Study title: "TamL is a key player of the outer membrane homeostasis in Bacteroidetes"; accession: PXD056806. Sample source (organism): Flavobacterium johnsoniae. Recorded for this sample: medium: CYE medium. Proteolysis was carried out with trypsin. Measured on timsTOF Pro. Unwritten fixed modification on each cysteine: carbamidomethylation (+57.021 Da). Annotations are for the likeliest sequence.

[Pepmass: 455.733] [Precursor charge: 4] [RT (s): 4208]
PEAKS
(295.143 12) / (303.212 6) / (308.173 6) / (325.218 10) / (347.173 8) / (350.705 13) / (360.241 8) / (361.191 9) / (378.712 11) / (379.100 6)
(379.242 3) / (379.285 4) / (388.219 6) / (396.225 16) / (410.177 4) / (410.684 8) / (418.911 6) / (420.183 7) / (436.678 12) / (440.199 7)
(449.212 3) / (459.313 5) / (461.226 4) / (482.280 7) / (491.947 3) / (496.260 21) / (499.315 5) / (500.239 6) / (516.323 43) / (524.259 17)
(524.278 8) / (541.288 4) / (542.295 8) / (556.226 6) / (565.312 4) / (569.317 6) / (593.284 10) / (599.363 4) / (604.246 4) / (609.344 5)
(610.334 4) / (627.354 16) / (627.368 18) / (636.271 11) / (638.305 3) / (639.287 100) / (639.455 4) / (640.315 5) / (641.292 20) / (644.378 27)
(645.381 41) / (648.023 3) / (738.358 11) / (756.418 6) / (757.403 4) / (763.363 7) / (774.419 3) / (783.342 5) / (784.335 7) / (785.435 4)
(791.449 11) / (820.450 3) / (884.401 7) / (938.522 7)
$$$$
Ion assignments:
- internal FF, 295.143
- y(2), 303.212
- y(3), 360.241
- y(7)^2+, 396.225
- y(5), 516.323
- b(4), 524.259
- y(6)-NH3, 627.354
- b(5), 639.287
- y(12)-NH3^2+, 640.315
- y(6), 644.378
- b(6), 738.358
- y(7)-NH3, 774.419
- y(7), 791.449
- y(8), 938.522
Candidates:
- YRGFDVSGFFQGVGKR: 90%
Elemental formula: C84H122N24O22 | Matched intensity: 43% | Bonds covered: 9 of 15 | Species: Flavobacterium johnsoniae | Neutral mass: 1818.903 Da | Stretches of unproven order: Y1-F4, S7-G8, G12-V13, K15-R16